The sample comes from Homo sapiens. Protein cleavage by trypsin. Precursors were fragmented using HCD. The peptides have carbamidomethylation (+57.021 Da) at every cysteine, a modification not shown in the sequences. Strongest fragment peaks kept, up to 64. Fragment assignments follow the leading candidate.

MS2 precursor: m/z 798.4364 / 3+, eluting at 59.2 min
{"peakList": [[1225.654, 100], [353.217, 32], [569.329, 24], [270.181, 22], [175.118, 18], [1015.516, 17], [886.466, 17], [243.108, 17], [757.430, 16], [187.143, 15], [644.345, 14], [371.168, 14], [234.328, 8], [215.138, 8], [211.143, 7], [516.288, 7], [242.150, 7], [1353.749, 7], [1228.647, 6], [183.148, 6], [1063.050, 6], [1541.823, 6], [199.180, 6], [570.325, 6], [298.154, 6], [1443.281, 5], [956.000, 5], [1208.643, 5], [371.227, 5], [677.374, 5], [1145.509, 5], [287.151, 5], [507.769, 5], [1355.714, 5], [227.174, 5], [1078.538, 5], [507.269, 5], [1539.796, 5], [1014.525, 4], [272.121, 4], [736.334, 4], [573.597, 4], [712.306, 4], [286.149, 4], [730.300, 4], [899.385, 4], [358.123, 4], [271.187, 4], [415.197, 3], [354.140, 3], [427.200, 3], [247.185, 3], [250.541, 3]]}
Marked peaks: 1225.654 (y10), 353.217 (b3-H2O), 270.181 (b2), 175.118 (y1), 1015.516 (y8), 886.466 (y7), 243.108 (int(NQ)), 757.430 (y6), 187.143 (int(IT-CO)), 644.345 (y5), 371.168 (int(NQQ)), 215.138 (int(IT)), 211.143 (int(PI)), 516.288 (y4), 242.150 (int(LQ)), 1353.749 (y11), 183.148 (int(PI-CO)), 371.227 (b3), 677.374 (y11++), 286.149 (y2-NH3)
Candidate sequences:
- [Carbamyl]-LITINQQWKPIEELQNVQR 0.99
Modified residues: carbamylation on the N-terminus | Monoisotopic mass: 2392.2863 Da | Explained intensity: 66% | Bond coverage: 10 of 18 | Protein match: Normal mucosa of esophagus-specific gene 1 protein (NMES1, Q9C002) | Location: 62-80 | Order not fixed by the main ion series: L1-I2, I4-W8, P10-I11, N16-Q18